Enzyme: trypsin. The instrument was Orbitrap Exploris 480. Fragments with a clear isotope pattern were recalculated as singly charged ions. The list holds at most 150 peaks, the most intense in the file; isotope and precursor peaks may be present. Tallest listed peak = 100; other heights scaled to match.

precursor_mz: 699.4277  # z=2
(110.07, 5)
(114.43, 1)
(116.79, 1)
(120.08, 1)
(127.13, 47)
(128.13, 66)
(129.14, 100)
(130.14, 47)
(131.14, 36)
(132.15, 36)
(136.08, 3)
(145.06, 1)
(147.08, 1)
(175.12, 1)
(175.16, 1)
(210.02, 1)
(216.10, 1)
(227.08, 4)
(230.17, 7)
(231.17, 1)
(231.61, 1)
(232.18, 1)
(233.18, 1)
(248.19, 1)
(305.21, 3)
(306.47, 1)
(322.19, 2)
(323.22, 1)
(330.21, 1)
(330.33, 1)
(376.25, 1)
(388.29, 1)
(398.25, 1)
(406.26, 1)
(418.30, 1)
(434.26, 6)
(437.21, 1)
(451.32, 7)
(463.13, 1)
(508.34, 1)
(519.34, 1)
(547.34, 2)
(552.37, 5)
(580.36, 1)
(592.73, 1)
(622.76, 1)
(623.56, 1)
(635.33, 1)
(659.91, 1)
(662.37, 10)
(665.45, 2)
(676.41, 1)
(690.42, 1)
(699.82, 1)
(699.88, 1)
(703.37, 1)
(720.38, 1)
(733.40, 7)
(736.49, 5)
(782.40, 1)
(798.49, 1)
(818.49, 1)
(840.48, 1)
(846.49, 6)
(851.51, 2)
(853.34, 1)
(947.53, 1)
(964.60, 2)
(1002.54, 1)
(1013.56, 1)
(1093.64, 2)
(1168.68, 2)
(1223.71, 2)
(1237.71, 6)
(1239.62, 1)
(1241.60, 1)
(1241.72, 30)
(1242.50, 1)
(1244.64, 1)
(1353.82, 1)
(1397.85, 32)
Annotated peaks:
* 127.13 = reporter
* 128.13 = reporter
* 129.14 = reporter
* 130.14 = reporter
* 131.14 = reporter
* 132.15 = reporter
* 305.21 = intact tag
* 406.26 = a1
* 434.26 = b1
* 451.32 = y1
* 519.34 = a2
* 547.34 = b2
* 552.37 = y2
* 662.37 = b3
* 665.45 = y3
* 690.42 = precursor-H2O²⁺
* 733.40 = b4
* 736.49 = y4
* 818.49 = a5
* 846.49 = b5
* 851.51 = y5
* 947.53 = b6
* 964.60 = y6
* 1397.85 = precursor
Interpretation: [+304.2071]-ELDALTK[+304.2071]
Conf.: 0.99
Modifications: a TMTpro tag on the N-terminus and a TMTpro tag on K7; Theoretical neutral mass: 1396.8423 Da; Precursor error: -1.0 ppm; Bond coverage: 6 of 6; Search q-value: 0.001